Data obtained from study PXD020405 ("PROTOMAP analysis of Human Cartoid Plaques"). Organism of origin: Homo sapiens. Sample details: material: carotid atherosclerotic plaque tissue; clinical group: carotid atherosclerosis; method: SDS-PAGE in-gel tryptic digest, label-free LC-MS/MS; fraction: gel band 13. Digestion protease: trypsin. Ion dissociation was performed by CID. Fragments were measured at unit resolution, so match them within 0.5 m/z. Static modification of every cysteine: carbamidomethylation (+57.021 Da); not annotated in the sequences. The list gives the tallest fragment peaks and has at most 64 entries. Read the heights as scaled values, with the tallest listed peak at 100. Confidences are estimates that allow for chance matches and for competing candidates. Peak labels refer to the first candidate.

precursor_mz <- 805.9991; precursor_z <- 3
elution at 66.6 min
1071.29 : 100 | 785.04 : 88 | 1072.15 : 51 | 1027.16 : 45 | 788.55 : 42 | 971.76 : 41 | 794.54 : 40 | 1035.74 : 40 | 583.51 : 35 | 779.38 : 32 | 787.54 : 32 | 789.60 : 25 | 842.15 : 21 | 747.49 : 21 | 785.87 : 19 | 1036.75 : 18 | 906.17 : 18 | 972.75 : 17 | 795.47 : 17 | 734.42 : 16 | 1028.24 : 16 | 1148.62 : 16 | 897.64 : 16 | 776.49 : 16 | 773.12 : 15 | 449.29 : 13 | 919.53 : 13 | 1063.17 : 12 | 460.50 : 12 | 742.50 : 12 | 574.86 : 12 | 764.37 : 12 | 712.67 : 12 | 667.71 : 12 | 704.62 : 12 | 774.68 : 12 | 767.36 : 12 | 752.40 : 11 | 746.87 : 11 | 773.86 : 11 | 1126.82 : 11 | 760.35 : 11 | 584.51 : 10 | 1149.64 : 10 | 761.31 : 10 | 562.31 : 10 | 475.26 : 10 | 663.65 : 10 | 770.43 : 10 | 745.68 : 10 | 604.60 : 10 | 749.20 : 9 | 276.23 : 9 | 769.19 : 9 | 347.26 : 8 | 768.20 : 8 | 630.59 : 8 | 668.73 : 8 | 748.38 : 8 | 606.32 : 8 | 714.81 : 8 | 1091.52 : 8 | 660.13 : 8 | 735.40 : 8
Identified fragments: 449.29 is y4, 562.31 is y5, 747.49 is y8, 919.53 is y10, 460.50 is y10²⁺, 1091.52 is y12, 1148.62 is y13, 574.86 is y13²⁺, 712.67 is y15²⁺, 776.49 is y16²⁺, 842.15 is y17²⁺, 906.17 is y18²⁺, 604.60 is y18³⁺, 971.76 is y19²⁺, 1035.74 is y20²⁺, 1071.29 is y21²⁺, 276.23 is b2, 347.26 is b3, 475.26 is b4, 606.32 is b5, 734.42 is b6, 663.65 is b11²⁺, 767.36 is b22³⁺ or y16-H2O²⁺, 735.40 is b6 iso1, 748.38 is y8 iso1, 1149.64 is y13 iso1
Likeliest peptide: M(+15.99)QAQMQMQM(+15.99)QGGDGDGGALGHHV
Confidence: moderate
Next best: M(+15.99)QAQMQM(+15.99)QMQGGDGDGGALGHHV, very low
Measured neutral mass: 2414.975 Da